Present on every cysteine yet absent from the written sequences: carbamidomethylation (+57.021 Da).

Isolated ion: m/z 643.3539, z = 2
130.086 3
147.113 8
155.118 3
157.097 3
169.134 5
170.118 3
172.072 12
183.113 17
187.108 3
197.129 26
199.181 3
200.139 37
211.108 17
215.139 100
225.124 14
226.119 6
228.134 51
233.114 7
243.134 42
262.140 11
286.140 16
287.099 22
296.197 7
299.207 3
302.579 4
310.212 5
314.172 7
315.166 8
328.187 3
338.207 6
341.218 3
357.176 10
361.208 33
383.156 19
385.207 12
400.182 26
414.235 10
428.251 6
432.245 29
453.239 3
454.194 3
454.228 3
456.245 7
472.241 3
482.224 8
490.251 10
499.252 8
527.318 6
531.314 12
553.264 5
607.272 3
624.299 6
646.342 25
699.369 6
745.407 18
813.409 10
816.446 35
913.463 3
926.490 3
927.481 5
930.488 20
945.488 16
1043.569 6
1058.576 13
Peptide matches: {"ELINGDLVAKDV": "99%"}
Monoisotopic mass: 1284.6925 Da
Precursor mass error: +0.6 ppm
Explained intensity: 50%
Protein: Photosystem I reaction center subunit III (KK1_001676, A0A151SKT6)
Organism: Cajanus cajan
Order not fixed by the main ion series: E1-L2, G5-L7, D11-V12
Identified fragments: 233.114: y2+ +DV | 361.208: y3+ +K | 432.245: y4+ +A | 531.314: y5+ +V | 816.446: y8+ +GDL | 930.488: y9+ +N | 1043.569: y10+ +I | 243.134: b2+ +EL | 414.235: y4-H2O+ | 913.463: y9-NH3+ | 225.124: b2-H2O+ | 338.207: b3-H2O+ | 453.239: b4-NH3+ | 624.299: b6-H2O+ | 215.139: a2+ | 286.140: internal-GDL | 287.099: internal-NGD | 299.207: internal-VAK | 315.166: internal-AKD | 328.187: internal-DLV | 341.218: internal-LIN | 385.207: internal-GDLV | 400.182: internal-INGD

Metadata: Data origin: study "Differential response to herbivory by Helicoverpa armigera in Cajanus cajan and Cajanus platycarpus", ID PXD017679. The biological source of the sample is Cajanus cajan. Sample details: material: leaf. Proteins were cut into peptides with trypsin. Recorded on Q Exactive HF.